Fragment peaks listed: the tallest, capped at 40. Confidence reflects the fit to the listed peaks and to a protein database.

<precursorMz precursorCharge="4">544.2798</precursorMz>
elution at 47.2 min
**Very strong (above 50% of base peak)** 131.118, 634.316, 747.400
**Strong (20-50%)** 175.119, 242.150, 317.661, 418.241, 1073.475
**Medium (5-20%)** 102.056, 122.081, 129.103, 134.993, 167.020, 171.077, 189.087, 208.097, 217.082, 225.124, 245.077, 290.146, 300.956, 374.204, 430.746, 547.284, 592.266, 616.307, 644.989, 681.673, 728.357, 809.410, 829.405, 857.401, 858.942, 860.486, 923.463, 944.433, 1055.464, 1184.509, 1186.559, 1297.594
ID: LQSEVDRLEDELLSEKDR
Conf.: 99%
Modifications: none
Elemental formula: C90H152N26O36
Calculated mass: 2173.0863 Da
Error: +1.8 ppm
Bonds covered: 11 of 17
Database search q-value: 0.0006
Precursor neutral mass: 2173.090 Da
Residues whose order the peaks leave open: L1-Q2, D6-E11
Peak assignments: 175.119 = y1, 290.146 = y2, 418.241 = y3, 547.284 = y4, 634.316 = y5, 317.661 = y5++, 747.400 = y6, 374.204 = y6++, 860.486 = y7, 430.746 = y7++, 809.410 = y13++, 858.942 = y14++, 923.463 = y15++, 644.989 = y16+++, 242.150 = b2, 616.307 = y5-H2O, 225.124 = b2-NH3, 1297.594 = b11-NH3, 189.087 = SE-CO internal, 217.082 = SE internal, 245.077 = ED internal, 102.056 = Imm-E

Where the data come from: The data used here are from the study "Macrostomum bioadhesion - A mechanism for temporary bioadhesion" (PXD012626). Source organism: Macrostomum lignano. Recorded for this sample: strain: DV1. Proteolysis was carried out with trypsin. The mass spectrometer used was Q Exactive, with HCD as the fragmentation method.